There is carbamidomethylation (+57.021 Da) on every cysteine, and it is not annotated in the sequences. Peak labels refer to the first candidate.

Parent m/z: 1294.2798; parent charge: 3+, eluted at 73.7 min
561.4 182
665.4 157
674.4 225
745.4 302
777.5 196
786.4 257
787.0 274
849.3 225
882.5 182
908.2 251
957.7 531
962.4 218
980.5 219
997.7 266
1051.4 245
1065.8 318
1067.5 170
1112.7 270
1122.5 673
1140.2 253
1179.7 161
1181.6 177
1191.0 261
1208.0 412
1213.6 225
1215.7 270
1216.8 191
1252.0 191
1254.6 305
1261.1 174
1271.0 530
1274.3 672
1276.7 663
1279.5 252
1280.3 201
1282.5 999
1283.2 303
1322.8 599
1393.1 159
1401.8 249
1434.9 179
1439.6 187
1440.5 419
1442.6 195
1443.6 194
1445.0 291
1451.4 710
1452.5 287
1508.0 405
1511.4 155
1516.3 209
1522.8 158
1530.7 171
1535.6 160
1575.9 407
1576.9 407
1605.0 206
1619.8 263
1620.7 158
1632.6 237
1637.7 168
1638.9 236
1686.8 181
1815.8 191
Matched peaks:
561.4,y5
674.4,y6
745.4,y7
786.4,y14++
849.3,b8-H2O
882.5,y8
908.2,y16++
957.7,y17++
962.4,b9-H2O
980.5,b9
1065.8,y19++
1067.5,y10
1122.5,y20++
1179.7,y21++
1181.6,y11
1213.6,y33+++
1276.7,b23++
1279.5,y23++
1322.8,b12
1442.6,y13 or b26++
1522.8,b14
1575.9,y28++
1619.8,b15-H2O
1620.7,b15-H2O isotope
1637.7,b15
1686.8,y15
Interpretation: EIGEATEHLTQLEADLTDVQDENFNANHALSGLER at M+1
Conf.: 0.40
Other candidates: EIGEATEHLTQLEADLTDVQ(+0.98)DENFNANHALSGLER (prob. 0.25); EIGEATEHLTQLEADLTDVQDEN(+0.98)FNANHALSGLER (prob. 0.05); EIGEATEHLTQLEADLTDVQDENFNAN(+0.98)HALSGLER (prob. 0.05); other (prob. 0.25)
Neutral mass: 3879.818 Da (M+1 peak)

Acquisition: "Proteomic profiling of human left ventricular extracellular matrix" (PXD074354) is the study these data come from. The sample under study is from Homo sapiens. Conditions of this sample: material: decellularized left ventricular extracellular matrix (pooled). Enzymatic digestion was performed using trypsin. Fragmentation was carried out by CID, with LTQ Orbitrap as the instrument. Fragment masses are of low resolution, good to about 0.5 m/z.